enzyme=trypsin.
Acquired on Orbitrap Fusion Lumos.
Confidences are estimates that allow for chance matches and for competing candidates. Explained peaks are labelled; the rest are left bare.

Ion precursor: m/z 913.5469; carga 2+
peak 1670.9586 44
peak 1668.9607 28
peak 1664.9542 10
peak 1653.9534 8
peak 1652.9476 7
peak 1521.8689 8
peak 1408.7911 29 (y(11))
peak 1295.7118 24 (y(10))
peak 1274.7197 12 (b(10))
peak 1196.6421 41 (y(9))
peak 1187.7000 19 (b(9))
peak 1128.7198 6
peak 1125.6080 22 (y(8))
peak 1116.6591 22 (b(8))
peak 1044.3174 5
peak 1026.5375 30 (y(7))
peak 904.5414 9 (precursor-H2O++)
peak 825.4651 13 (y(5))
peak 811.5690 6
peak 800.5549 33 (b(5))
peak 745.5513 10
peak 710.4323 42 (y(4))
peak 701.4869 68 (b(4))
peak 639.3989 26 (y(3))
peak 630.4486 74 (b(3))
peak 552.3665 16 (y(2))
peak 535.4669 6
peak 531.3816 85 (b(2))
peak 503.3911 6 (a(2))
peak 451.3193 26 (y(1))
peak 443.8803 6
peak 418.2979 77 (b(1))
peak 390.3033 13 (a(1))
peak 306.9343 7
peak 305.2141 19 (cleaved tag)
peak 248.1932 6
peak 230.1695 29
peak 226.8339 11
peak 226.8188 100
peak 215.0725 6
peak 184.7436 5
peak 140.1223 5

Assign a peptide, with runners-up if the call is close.
- (+304.21)-LIVAVNSDASTK(+304.21)	99%

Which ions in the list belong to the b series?
b1, b2, b3, b4, b5, b8, b9 and b10.

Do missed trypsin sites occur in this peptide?
No site was missed.

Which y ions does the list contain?
y1, y2, y3, y4, y5, y7, y8, y9, y10 and y11.